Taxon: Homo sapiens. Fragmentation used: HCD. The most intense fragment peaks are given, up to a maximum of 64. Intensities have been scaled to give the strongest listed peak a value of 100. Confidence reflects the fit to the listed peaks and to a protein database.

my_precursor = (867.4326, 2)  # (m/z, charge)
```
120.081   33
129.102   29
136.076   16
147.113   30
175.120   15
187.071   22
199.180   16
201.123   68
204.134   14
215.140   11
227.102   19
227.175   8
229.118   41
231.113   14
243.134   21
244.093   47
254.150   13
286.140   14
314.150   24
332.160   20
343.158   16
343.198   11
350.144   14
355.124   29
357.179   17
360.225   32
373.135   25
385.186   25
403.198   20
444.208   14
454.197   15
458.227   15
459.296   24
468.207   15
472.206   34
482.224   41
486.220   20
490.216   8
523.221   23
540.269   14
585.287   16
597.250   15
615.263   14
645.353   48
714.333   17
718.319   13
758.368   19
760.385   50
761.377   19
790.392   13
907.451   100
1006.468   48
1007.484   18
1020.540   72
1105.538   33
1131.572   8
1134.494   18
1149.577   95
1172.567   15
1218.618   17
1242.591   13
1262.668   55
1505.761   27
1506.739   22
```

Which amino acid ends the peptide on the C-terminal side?
Lysine, i.e. K.

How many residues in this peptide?
Number of residues: 16.

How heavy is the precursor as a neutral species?
From (m/z − 1.00728) × 2 we get 1732.851 Da.

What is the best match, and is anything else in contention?
VEGGEIELFDGEVNVK [99%]

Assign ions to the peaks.
907.45 [y(8)], 1149.58 [y(10)], 1020.54 [y(9)], 201.12 [a(2)], 1262.67 [y(11)], 760.39 [y(7)], 645.35 [y(6)], 244.09 [internal EGG], 229.12 [b(2)], 472.21 [b(5)], 120.08 [Imm-F], 360.23 [y(3)], 147.11 [y(1)], 129.10 [y(1)-H2O], 1505.76 [y(14)], 373.14 [internal EGGE], 459.30 [y(4)], 187.07 [internal EG], 243.13 [internal EI], 714.33 [b(7)], 357.18 [internal GGEI], 585.29 [b(6)], 343.16 [b(4)], 454.20 [b(5)-H2O], 444.21 [a(5)], 286.14 [b(3)], 215.14 [internal EI-CO], 343.20 [y(3)-NH3], 1131.57 [y(10)-H2O]

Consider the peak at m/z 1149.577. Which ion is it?
The ion at m/z 1149.577 is y(10), corresponding to the last 10 residues (ELFDGEVNVK), charge 1+.

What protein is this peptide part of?
von Willebrand factor (VWF, P04275), residues 929 to 944.

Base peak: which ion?
The signal at m/z 907.451 is annotated y(8): the last 8 residues (FDGEVNVK), charge 1+.

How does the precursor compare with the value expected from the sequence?
Calculated m/z: 867.4332; error: -0.7 ppm.